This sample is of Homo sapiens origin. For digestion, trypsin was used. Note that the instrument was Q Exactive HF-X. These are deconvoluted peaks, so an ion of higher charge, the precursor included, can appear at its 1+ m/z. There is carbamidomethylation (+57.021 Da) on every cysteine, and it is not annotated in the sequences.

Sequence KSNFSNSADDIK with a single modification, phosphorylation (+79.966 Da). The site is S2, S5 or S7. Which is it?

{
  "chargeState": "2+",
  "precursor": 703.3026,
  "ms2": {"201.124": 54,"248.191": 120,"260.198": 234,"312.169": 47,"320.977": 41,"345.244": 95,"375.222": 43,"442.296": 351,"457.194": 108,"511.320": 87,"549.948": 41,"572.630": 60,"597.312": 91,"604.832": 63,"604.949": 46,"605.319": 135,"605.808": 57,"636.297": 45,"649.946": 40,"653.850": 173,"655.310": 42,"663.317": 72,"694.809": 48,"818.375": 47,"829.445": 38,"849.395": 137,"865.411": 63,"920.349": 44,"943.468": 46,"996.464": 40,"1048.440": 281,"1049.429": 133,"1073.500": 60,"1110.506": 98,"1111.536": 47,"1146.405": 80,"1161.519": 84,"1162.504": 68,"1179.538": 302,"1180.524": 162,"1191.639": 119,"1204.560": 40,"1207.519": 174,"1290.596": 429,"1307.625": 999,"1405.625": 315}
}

y8 at 849.395, y9 at 996.464 and y10 at 1110.506 will fit S2 but will not fit S5. Looking at y8 at 849.395, y9 at 996.464 and y10 at 1110.506, the match is with S2, not with S7. Answer: S2 (KS(ph)NFSNSADDIK).

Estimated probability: 0.99
Ions assigned: y11-H3PO4 1179.538 | b10-H3PO4 1048.440 | y2 260.198 | y8 849.395 | y10 1110.506 | b11-H3PO4 1161.519 | b10 1146.405 | b3-H3PO4 312.169 | b8-H3PO4 818.375 | y3 375.222 | y9 996.464